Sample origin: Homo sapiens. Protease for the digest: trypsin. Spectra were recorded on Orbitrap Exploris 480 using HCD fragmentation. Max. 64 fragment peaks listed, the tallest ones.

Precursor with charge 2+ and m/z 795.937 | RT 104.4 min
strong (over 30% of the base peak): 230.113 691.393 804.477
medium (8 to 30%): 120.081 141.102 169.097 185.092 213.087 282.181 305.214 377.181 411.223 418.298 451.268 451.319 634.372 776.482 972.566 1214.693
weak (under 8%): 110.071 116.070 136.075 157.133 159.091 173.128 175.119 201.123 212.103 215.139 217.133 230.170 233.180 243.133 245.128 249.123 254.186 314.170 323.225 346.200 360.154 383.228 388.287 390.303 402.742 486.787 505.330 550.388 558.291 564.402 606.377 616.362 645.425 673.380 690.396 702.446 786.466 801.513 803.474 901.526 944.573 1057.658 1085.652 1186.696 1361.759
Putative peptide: [TMTpro]-ISEGLPALEFPN - near certain, 99%
Share of listed intensity explained: 84%
From protein: Complement component C9 (C9, P02748)
Location: 546-557
Peak identities:
120.08: immonium F
141.10: PA-CO internal
169.10: PA internal
212.10: y2-H2O+
213.09: y2-NH3+
215.14: LE-CO internal
217.13: FP-CO internal
230.11: y2+
243.13: LE internal
245.13: FP internal
282.18: LPA internal
305.21: cleaved tag
314.17: ALE internal
360.15: y3-NH3+
377.18: y3+
390.30: a1+
411.22: PALE internal
418.30: b1+
505.33: b2+
558.29: PALEF internal
606.38: a3+
616.36: b3-H2O+
634.37: b3+
673.38: b4-H2O+
691.39: b4+
776.48: a5+
786.47: b5-H2O+
804.48: b5+
901.53: b6+
944.57: a7+
972.57: b7+
1057.66: a8+
1085.65: b8+
1186.70: a9+
1214.69: b9+
1361.76: b10+